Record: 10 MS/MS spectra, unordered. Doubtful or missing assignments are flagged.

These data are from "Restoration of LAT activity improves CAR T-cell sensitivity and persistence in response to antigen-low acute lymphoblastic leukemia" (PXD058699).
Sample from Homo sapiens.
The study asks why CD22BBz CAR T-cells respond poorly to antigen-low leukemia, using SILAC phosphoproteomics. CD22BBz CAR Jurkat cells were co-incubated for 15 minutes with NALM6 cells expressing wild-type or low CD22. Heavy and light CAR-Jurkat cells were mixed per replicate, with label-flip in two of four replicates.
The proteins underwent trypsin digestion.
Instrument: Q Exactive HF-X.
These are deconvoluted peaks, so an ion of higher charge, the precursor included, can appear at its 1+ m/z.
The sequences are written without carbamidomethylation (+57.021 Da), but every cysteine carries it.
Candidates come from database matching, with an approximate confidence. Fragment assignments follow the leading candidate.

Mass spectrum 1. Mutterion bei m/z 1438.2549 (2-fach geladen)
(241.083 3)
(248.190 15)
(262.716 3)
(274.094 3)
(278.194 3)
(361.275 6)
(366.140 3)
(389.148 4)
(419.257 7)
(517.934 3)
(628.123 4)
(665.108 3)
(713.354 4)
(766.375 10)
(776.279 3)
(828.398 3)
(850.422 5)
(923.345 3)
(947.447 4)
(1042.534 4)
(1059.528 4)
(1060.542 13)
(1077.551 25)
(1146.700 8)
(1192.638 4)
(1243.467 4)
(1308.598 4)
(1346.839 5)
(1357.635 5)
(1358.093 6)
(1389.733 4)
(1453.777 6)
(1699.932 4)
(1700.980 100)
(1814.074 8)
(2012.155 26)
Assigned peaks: [(248.19, "y2 +PK[Label:2H(4)]"), (361.28, "y3 +L"), (1146.70, "y11"), (1346.84, "y13 +SI"), (1700.98, "y16 +PQE"), (1814.07, "y17 +L"), (2012.16, "y19 +PT"), (766.38, "b8-H3PO4"), (1077.55, "b11-H3PO4")]
Shortlist:
  LNSGIS[Phospho]PDPTLPQESISASLNSLLLPK[Label:2H(4)] - 0.80
  LNS[Phospho]GISPDPTLPQESISASLNSLLLPK[Label:2H(4)] - 0.10
Localization is not certain.

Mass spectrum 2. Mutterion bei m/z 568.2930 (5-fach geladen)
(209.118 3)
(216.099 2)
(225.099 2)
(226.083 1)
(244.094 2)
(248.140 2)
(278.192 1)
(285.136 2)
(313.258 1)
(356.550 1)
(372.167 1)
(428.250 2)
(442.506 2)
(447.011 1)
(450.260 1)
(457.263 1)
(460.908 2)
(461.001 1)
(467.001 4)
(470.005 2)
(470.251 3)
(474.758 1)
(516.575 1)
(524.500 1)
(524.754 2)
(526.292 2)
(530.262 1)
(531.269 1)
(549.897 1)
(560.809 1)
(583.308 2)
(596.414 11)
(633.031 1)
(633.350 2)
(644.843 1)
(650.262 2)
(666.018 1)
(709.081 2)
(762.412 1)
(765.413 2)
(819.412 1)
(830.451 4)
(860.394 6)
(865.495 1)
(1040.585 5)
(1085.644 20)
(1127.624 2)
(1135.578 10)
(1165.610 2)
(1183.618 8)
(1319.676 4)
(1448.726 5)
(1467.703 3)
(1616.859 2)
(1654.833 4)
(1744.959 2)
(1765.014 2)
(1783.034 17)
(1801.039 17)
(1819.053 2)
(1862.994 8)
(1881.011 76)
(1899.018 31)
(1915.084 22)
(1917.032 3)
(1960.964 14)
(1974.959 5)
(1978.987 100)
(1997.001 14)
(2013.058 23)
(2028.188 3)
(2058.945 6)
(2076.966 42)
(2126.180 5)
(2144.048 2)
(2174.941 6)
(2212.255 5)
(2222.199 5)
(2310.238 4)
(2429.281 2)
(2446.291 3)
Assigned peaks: [(313.26, "y2 +K[Label:2H(4)]R[Label:13C(6)]"), (596.41, "y5 +PSV"), (1183.62, "y9"), (2013.06, "y17"), (2310.24, "y20 +SPI"), (244.09, "b2 +NE"), (1654.83, "b15"), (1085.64, "y9-H3PO4"), (1165.61, "y9-H2O"), (583.31, "y9-H2O++"), (1744.96, "y15-H3PO4"), (1915.08, "y17-H3PO4"), (2028.19, "y18-H3PO4"), (2212.26, "y20-H3PO4"), (2429.28, "y21-H2O"), (226.08, "b2-H2O"), (819.41, "b15-NH3++"), (2144.05, "b19-H3PO4"), (216.10, "a2"), (372.17, "internal FHS")]
Shortlist:
  NEFHSPIGLTR[Label:13C(6)]PSPDER[Label:13C(6)]ES[Phospho]PSVK[Label:2H(4)]R[Label:13C(6)] - 0.70
  NEFHS[Phospho]PIGLTR[Label:13C(6)]PSPDER[Label:13C(6)]ESPSVK[Label:2H(4)]R[Label:13C(6)] - 0.05
  other - 0.25
Localization is not certain.

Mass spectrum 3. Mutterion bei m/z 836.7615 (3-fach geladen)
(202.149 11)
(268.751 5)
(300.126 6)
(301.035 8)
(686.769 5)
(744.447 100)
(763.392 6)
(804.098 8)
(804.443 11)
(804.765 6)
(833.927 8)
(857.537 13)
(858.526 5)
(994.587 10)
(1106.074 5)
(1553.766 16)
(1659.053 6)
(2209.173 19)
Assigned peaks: [(744.45, "y8"), (857.54, "y9 +L"), (994.59, "y10 +H"), (2209.17, "y22"), (300.13, "b2 +K[Label:2H(4)]S[Phospho]"), (202.15, "b2-H3PO4"), (1553.77, "b15-H3PO4"), (833.93, "b16-H3PO4++"), (804.10, "p-H3PO4+++")]
Shortlist:
  K[Label:2H(4)]S[Phospho]PTMEQAVQTASAHLPAPAAVGR[Label:13C(6)] - 0.55
  other - 0.45

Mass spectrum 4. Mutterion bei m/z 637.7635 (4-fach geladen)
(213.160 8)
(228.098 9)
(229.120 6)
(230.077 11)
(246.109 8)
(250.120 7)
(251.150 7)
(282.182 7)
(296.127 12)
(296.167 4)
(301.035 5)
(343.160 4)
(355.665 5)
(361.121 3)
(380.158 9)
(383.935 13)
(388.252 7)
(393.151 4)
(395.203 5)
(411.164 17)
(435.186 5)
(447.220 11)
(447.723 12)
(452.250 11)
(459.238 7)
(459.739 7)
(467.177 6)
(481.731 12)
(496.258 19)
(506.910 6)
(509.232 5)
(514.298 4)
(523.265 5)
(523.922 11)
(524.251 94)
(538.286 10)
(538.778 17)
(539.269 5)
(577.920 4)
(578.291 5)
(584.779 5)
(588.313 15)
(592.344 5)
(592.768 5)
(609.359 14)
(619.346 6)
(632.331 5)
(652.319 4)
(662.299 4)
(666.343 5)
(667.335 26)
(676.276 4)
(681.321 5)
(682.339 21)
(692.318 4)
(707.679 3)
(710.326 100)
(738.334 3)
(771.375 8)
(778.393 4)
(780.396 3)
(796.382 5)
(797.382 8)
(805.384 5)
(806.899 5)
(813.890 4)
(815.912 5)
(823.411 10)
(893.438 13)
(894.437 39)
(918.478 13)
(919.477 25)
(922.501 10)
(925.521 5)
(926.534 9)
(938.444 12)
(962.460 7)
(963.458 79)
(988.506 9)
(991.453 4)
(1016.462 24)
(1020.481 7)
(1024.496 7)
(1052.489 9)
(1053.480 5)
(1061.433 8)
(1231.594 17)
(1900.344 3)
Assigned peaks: [(452.25, "y4"), (676.28, "y6 +GS[Phospho]"), (467.18, "y8++ +PC"), (780.40, "b7"), (459.24, "b8++ +H"), (988.51, "b9 +A"), (388.25, "y4-CH4SO"), (578.29, "y6-H3PO4"), (738.33, "y7-H3PO4"), (435.19, "y8-CH4SO++"), (1231.59, "b12-H2O"), (459.74, "b8++ iso1")]
Shortlist:
  DGLHFLPHASSSAQS[Phospho]PCGS[Phospho]PGM[Oxidation]K[Label:2H(4)] - 0.55
  other - 0.45

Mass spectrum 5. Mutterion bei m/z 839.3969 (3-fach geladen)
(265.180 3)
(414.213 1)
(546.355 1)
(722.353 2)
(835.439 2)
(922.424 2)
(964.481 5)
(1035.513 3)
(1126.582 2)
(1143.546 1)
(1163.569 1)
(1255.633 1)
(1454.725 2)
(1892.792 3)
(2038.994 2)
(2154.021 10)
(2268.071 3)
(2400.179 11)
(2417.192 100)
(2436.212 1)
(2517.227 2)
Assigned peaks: [(265.18, "y3 +GGK[Label:2H(4)]"), (722.35, "b8"), (835.44, "b9 +L"), (964.48, "b10 +E"), (1035.51, "b11 +A"), (1163.57, "b12 +Q"), (1126.58, "y10-H3PO4"), (1255.63, "y11-H3PO4"), (1454.73, "y13-H3PO4"), (2038.99, "b19-H3PO4"), (2154.02, "b20-H3PO4"), (2268.07, "b22-H3PO4")]
Shortlist:
  R[Label:13C(6)]DSGVGSGLEAQES[Phospho]WER[Label:13C(6)]LSDGGK[Label:2H(4)] - 0.45
  R[Label:13C(6)]DSGVGSGLEAQESWER[Label:13C(6)]LS[Phospho]DGGK[Label:2H(4)] - 0.45
Localization is not certain.

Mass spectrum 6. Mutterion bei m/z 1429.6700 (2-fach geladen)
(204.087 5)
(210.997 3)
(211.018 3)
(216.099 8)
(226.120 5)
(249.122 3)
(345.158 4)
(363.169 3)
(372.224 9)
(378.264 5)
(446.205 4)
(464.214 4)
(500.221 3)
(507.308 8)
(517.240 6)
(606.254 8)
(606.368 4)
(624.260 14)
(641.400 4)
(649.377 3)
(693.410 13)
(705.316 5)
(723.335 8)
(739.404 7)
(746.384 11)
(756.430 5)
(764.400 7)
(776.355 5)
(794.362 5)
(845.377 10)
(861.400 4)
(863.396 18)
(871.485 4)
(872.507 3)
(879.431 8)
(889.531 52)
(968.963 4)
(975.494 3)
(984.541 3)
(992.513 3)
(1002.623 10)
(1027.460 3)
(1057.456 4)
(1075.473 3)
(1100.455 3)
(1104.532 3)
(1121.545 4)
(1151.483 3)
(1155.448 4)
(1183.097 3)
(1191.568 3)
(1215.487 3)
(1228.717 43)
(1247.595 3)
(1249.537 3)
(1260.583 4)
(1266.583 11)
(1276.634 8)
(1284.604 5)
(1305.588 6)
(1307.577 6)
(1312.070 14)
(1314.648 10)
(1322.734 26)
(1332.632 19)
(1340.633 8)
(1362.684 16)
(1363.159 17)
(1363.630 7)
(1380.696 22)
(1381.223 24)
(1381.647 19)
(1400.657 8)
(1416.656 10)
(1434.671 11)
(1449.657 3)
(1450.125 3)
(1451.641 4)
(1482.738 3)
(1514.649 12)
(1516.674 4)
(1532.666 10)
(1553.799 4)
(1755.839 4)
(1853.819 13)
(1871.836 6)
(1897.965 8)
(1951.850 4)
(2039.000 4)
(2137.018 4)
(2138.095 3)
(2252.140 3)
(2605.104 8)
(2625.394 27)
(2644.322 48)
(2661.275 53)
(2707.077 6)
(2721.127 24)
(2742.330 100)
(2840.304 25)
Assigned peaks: [(378.26, "y3 +NIK[Label:2H(4)]"), (507.31, "y4 +E"), (606.37, "y5 +V"), (693.41, "y6 +S"), (889.53, "y8 +PV"), (1002.62, "y9 +L"), (1228.72, "y11 +PE"), (1482.74, "y13 +SS[Phospho]"), (1553.80, "y14 +A"), (1897.97, "y17 +PDK[Label:2H(4)]"), (624.26, "b5"), (723.34, "b6 +V"), (794.36, "b7 +A"), (1305.59, "b11"), (872.51, "y8-NH3"), (649.38, "y12-H3PO4++"), (2252.14, "y21-H3PO4"), (1183.10, "y22-H3PO4++"), (606.25, "b5-H2O"), (705.32, "b6-H2O"), (776.36, "b7-H2O"), (863.40, "b8-H3PO4"), (1075.47, "b10-H3PO4"), (1155.45, "b10-H2O"), (1532.67, "b14-H3PO4"), (1871.84, "b17-H3PO4"), (1380.70, "p-H3PO4++")]
Shortlist:
  EEHLDVAS[Phospho]PDK[Label:2H(4)]ASS[Phospho]PELPVSVENIK[Label:2H(4)] - 0.80
  EEHLDVAS[Phospho]PDK[Label:2H(4)]AS[Phospho]SPELPVSVENIK[Label:2H(4)] - 0.20
Localization is not certain.

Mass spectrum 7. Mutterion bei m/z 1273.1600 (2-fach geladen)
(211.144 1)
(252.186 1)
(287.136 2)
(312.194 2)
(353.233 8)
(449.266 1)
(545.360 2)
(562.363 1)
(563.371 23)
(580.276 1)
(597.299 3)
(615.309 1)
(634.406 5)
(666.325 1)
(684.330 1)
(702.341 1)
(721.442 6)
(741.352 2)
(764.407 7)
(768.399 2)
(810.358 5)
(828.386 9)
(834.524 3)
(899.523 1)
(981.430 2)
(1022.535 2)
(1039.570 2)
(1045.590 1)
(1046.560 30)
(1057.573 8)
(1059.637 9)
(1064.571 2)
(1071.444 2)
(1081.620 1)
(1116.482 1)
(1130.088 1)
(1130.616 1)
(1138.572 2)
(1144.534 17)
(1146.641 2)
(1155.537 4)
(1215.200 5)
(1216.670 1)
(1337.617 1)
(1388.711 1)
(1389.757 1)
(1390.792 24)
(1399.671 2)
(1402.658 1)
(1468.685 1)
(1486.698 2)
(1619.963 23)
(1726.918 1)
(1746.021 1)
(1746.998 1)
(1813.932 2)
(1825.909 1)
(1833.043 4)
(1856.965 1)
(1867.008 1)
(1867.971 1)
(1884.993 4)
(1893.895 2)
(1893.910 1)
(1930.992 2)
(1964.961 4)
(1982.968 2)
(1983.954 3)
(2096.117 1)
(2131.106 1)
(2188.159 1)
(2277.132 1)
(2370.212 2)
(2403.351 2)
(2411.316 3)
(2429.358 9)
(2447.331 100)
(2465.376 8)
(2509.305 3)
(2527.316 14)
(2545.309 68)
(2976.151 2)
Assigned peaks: [(252.19, "y2 +TK[Label:2H(4)]"), (353.23, "y3 +T"), (563.37, "y5 +PI"), (634.41, "y6 +A"), (721.44, "y7 +S"), (834.52, "y8 +L"), (1059.64, "y10 +PQ"), (1390.79, "y13 +PFS"), (1619.96, "y15 +PK[Label:2H(4)]"), (1930.99, "y18 +SGS[Phospho]"), (2131.11, "y20 +SL"), (2188.16, "y21 +G"), (1130.09, "y22++ +A"), (287.14, "b3 +TGQ"), (615.31, "b7"), (702.34, "b8 +S"), (1155.54, "b12"), (1399.67, "b14 +PF"), (1486.70, "b15 +S"), (1982.97, "b20"), (545.36, "y5-H2O"), (1746.02, "y17-H3PO4"), (1833.04, "y18-H3PO4"), (1045.59, "y21-H3PO4++"), (2370.21, "y23-NH3"), (597.30, "b7-H2O"), (684.33, "b8-H2O"), (741.35, "b9-H2O"), (828.39, "b10-H3PO4"), (1057.57, "b12-H3PO4"), (1388.71, "b15-H3PO4"), (1468.69, "b15-H2O"), (1726.92, "b18-H3PO4"), (1813.93, "b19-H3PO4"), (1893.91, "b19-H2O"), (1884.99, "b20-H3PO4"), (1964.96, "b20-H2O"), (2277.13, "b23-NH3"), (1138.57, "b23-H2O++"), (2545.31, "p"), (312.19, "internal PIT")]
Shortlist:
  TGQAGSLSGS[Phospho]PK[Label:2H(4)]PFSPQLSAPITTK[Label:2H(4)] - 0.95

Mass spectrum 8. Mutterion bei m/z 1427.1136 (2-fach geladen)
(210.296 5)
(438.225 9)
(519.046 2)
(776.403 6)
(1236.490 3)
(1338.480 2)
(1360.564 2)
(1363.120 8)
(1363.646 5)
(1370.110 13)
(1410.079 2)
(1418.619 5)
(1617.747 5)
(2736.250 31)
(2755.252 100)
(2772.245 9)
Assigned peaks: [(438.23, "y3 +PCR[Label:13C(6)]"), (1236.49, "y10"), (776.40, "b6"), (1617.75, "b13"), (1418.62, "p-NH3++")]
Shortlist:
  R[Label:13C(6)]QLQEDQENNLQDNQTSNSS[Phospho]PCR[Label:13C(6)] - 0.40
  R[Label:13C(6)]QLQEDQENNLQDNQTS[Phospho]NSSPCR[Label:13C(6)] - 0.10
  R[Label:13C(6)]QLQEDQENNLQDNQTSNS[Phospho]SPCR[Label:13C(6)] - 0.05
  R[Label:13C(6)]QLQEDQENNLQDNQT[Phospho]SNSSPCR[Label:13C(6)] - 0.05
  other - 0.40
Localization is not certain.

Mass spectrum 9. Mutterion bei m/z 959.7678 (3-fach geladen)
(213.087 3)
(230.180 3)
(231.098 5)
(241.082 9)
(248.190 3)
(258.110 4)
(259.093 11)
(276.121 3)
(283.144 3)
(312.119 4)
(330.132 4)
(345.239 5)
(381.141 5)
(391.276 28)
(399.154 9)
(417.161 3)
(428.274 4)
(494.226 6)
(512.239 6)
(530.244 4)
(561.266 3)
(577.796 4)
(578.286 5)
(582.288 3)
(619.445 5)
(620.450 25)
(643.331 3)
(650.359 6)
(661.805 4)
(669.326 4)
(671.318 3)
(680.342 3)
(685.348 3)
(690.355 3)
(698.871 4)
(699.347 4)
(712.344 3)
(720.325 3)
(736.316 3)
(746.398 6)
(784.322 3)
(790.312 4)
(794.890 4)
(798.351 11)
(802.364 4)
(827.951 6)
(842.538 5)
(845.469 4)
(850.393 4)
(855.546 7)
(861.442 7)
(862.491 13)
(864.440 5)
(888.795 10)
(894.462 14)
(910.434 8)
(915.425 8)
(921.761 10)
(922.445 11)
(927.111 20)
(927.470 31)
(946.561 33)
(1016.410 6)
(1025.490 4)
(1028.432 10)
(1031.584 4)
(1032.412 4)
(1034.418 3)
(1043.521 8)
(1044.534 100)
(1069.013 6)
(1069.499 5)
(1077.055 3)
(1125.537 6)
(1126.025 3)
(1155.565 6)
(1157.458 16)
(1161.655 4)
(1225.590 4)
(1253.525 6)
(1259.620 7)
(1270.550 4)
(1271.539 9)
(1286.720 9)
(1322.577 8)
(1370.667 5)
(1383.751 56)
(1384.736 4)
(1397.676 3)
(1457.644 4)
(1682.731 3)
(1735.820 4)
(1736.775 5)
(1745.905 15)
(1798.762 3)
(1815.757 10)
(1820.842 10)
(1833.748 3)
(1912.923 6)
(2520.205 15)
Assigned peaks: [(391.28, "y3 +PIR[Label:13C(6)]"), (620.45, "y5 +PK[Label:2H(4)]"), (1044.53, "y8 +PCS[Phospho]"), (1259.62, "y10 +SQ"), (794.89, "y13++ +SNQ"), (922.45, "y16++ +PGT"), (259.09, "b2 +EE"), (330.13, "b3 +A"), (417.16, "b4 +S"), (530.24, "b5 +L"), (643.33, "b6 +L"), (1034.42, "b9 +SHS[Phospho]"), (1833.75, "b17"), (345.24, "y6-H3PO4++"), (946.56, "y8-H3PO4"), (1155.57, "y9-NH3"), (577.80, "y9-H2O++"), (578.29, "y9-NH3++"), (1161.66, "y10-H3PO4"), (1370.67, "y11-NH3"), (685.35, "y11-H2O++"), (1745.91, "y16-H3PO4"), (1912.92, "y17-H3PO4"), (1025.49, "y18-H3PO4++"), (1069.01, "y19-H3PO4++"), (1125.54, "y20-H3PO4++"), (1225.59, "y22-H3PO4++"), (241.08, "b2-H2O"), (312.12, "b3-H2O"), (399.15, "b4-H2O"), (512.24, "b5-H2O"), (712.34, "b7-H2O"), (1016.41, "b9-H2O"), (1271.54, "b12-H2O"), (1815.76, "b17-H2O"), (231.10, "a2"), (927.11, "p-H3PO4+++"), (230.18, "internal PK[Label:2H(4)]")]
Shortlist:
  EEASLLSHS[Phospho]PGTSNQSQPCS[Phospho]PK[Label:2H(4)]PIR[Label:13C(6)] - 0.90
  EEASLLS[Phospho]HSPGTSNQSQPCS[Phospho]PK[Label:2H(4)]PIR[Label:13C(6)] - 0.10
Localization is not certain.

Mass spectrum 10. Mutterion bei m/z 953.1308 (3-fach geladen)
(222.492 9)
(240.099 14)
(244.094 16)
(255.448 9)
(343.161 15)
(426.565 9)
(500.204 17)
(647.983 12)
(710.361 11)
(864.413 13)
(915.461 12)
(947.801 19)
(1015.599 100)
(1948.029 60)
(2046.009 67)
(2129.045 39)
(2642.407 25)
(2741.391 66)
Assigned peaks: [(1015.60, "y9"), (2046.01, "y19"), (244.09, "b2 +QD"), (343.16, "b3 +V"), (1948.03, "y19-H3PO4"), (2129.05, "y20-H3PO4")]
Shortlist:
  QDVVGK[Label:2H(4)]T[Phospho]PPSTTVGSHS[Phospho]PPETPVLTR[Label:13C(6)] - 0.35
  QDVVGK[Label:2H(4)]T[Phospho]PPSTTVGS[Phospho]HSPPETPVLTR[Label:13C(6)] - 0.05
  other - 0.60
Localization is not certain.